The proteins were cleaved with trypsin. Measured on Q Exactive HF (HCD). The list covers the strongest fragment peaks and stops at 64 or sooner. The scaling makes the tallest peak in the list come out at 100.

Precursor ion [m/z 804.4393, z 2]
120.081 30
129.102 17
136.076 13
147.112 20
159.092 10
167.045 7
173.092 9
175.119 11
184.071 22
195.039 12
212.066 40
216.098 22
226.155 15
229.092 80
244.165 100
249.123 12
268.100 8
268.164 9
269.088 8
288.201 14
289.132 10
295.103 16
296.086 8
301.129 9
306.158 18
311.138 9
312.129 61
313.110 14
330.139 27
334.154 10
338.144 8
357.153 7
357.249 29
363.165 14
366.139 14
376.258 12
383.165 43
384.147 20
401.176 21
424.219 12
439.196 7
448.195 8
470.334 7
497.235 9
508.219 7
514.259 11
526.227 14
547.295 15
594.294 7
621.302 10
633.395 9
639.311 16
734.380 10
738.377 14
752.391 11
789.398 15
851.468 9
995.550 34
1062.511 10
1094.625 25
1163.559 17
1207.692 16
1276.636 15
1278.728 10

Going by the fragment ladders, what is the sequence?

The uncharged mass of the precursor at m/z 804.4393 (2+) is 1606.864 Da.

y ions: C-terminus first, starting mass water plus a proton (19.018):
y1 147.112: +128.094 = K
y2 244.165: +97.053 = P
y3 357.249: +113.084 = L/I
y4 470.334: +113.085 = L/I
y5 633.395: +163.061 = Y
y? 995.550: +362.155 = a gap, not read here
y? 1094.625: +99.075 = V
y? 1207.692: +113.067 = L/I
y? 1278.728: +71.036 = A
Gap between the last y ion and the whole peptide (MH+): 329.14 = a gap, not read here

The b-ion series, read from the N-terminus, with a start of 1.007 (one proton):
b2 229.092: +228.085 = a gap that could be M + P, or N + N
b3 330.139: +101.047 = T
b4 401.176: +71.037 = A
b5 514.259: +113.083 = L/I

Reading, N- to C-terminus: <gap 228.085>TALV<gap 362.155>YLLPK (unresolved stretches are given as masses). L is written for L/I.

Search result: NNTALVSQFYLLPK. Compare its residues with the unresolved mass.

228.085 Da is NN, whose residues add up to 228.086.
362.155 Da is SQF, whose residues add up to 362.159.
Its calculated mass is 1606.872 Da, and the precursor gives 1606.864.

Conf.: 99%
Interpreted peaks: 120.081 immonium F, 129.102 y1-H2O, 136.076 immonium Y, 147.112 y1, 173.092 internal TA, 212.066 b2-NH3, 216.098 internal NT, 226.155 y2-H2O, 229.092 b2, 244.165 y2, 311.138 internal FY, 312.129 b3-H2O, 313.110 b3-NH3, 330.139 b3, 357.249 y3, 363.165 internal SQF, 383.165 b4-H2O, 384.147 b4-NH3, 401.176 b4, 424.219 internal FYL, 439.196 internal QFY, 470.334 y4, 497.235 b5-NH3, 514.259 b5, 526.227 internal SQFY, 633.395 y5, 995.550 y8, 1094.625 y9, 1207.692 y10, 1278.728 y11
Looks chimeric with: WFLTC[+57.0215]INQPQFR (2+, m/z 805.40): 175.119 y1, 334.154 b2, 547.295 y4, 789.398 y6, 1062.511 y8, 1163.559 y9, 1276.636 y10